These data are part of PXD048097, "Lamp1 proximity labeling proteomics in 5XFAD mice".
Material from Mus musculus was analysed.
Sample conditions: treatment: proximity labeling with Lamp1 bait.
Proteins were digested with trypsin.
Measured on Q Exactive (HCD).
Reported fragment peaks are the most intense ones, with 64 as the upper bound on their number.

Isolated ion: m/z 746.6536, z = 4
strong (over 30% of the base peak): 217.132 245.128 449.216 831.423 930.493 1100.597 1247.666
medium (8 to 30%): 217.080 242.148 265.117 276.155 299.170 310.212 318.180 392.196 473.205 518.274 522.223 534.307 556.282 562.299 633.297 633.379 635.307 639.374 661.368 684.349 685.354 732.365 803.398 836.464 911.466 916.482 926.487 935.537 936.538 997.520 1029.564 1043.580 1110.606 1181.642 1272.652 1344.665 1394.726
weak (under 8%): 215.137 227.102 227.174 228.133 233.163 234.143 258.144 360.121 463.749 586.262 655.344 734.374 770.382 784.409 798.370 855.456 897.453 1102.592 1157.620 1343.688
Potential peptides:
- AINVQEEK(me)IAALQAFADQLIAVDHYAK [0.75]
- AINVQEE(me)KIAALQAFADQLIAVDHYAK [0.10]
- another sequence or form [0.15]
Positional isomers that this scan does not fully resolve.
Source protein: Spectrin alpha chain, non-erythrocytic 1 (Sptan1, P16546)
Position in protein: 1493-1519
Observed mass: 2982.585 Da
Peak identities for the first candidate:
299.17,b3
463.75,b8++
518.27,y4
633.30,y5
655.34,b6
732.37,y6
803.40,y7
916.48,y8
926.49,b8
1029.56,y9
1100.60,y20++
1110.61,b10
1157.62,y10
1181.64,b11
1272.65,y11
1343.69,y12